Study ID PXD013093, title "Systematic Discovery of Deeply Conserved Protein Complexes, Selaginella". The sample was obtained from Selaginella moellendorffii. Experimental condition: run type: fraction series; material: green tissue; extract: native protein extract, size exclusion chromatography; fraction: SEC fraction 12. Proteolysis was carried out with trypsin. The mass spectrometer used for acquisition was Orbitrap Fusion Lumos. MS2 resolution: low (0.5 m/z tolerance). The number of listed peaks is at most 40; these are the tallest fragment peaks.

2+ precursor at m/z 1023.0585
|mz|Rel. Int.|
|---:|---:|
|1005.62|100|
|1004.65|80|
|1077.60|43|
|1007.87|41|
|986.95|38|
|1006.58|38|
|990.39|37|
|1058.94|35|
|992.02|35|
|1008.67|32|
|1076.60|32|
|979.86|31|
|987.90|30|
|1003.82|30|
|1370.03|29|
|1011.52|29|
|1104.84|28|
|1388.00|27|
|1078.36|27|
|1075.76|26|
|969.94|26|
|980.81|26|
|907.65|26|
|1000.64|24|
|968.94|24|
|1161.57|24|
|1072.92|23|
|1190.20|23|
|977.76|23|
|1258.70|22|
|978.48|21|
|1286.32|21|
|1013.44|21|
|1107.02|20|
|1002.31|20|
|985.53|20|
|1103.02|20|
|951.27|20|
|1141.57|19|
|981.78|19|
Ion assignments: 1258.70 [y11]
Hits:
#1 VVSVDVTSSDIEDIVLVQK (prob. 60%)
#2 QLAVNAFRSSVRAYAVHR (prob. 5%)
The fragments do not clearly separate these candidates.
Measured neutral mass: 2044.102 Da